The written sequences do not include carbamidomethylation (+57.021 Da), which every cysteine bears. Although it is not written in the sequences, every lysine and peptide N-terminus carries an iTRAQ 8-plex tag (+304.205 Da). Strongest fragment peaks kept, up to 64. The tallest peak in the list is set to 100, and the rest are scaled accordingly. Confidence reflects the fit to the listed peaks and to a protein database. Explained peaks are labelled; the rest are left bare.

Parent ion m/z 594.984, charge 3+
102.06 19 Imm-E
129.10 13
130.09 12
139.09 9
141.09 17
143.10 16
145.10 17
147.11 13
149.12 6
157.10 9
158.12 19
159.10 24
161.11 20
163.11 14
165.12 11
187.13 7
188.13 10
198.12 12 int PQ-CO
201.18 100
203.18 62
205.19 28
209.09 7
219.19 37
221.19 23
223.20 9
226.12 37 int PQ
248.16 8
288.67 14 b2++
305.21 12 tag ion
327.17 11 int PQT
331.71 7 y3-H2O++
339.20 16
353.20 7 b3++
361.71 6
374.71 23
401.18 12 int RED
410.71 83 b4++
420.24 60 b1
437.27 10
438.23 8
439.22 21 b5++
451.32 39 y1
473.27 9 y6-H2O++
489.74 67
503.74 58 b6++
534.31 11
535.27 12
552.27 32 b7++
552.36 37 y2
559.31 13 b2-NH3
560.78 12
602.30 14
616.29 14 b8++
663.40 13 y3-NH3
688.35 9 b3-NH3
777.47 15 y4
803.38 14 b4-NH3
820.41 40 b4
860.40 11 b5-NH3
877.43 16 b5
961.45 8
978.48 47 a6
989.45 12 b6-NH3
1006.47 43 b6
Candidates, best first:
1. DREDGEPQTK	99%
Calculated mass: 1781.9369 Da; Bonds covered: 9 of 9; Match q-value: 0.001; Precursor neutral mass: 1781.930 Da; Stretches of unproven order: none

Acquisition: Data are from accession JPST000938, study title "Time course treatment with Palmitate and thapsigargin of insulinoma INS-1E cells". The sample comes from Rattus rattus. The sample: material: INS-1E insulinoma cells; strain: INS-1E. The digesting enzyme was trypsin. Spectra were recorded on LTQ Orbitrap Velos using HCD fragmentation.